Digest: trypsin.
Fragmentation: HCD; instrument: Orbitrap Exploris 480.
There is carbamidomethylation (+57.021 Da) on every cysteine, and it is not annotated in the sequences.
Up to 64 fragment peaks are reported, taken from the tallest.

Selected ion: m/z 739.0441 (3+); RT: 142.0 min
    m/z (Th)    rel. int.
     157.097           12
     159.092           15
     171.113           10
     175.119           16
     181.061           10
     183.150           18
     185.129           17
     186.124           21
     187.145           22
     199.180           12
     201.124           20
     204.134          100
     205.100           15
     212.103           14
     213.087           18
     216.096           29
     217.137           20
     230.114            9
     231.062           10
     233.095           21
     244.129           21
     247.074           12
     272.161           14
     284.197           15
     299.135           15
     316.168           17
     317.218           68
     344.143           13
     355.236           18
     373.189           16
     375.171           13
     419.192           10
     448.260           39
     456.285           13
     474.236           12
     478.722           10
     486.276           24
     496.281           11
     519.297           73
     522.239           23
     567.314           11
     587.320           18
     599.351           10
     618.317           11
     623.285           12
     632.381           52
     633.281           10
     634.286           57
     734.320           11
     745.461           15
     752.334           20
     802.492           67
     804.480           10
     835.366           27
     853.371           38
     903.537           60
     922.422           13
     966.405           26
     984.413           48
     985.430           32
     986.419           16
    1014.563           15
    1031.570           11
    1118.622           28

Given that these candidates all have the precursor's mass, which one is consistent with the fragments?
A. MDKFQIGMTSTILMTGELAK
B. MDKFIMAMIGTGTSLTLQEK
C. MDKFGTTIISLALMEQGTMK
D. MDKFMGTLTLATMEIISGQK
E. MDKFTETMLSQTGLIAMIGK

Option: E; peptide: MDKFTETMLSQTGLIAMIGK. Matched b and y ions by option: 3 for A, 3 for B, 3 for C, 3 for D and 16 for E.

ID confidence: very strong, 99%
Fragment matches: 204.134 = y2; 519.297 = y5; 317.218 = y3; 802.492 = y8; 903.537 = y9; 632.381 = y6; 984.413 = b8; 448.260 = y4; 853.371 = b7; 216.096 = internal SQ; 1118.622 = y11; 835.366 = b7-H2O; 966.405 = b8-H2O; 522.239 = b4; 186.124 = y2-H2O; 244.129 = internal DK; 233.095 = internal TM; 752.334 = b6; 201.124 = internal LS; 355.236 = internal GLIA; 185.129 = internal IA; 316.168 = internal IAM; 373.189 = internal AMIG; 1014.563 = y10-NH3; 205.100 = internal TM-CO; 745.461 = y7; 284.197 = internal GLI; 272.161 = internal TGL; 212.103 = internal QT-H2O; 375.171 = b3; 623.285 = b5; 247.074 = b2; 734.320 = b6-H2O; 171.113 = internal GL; 230.114 = internal QT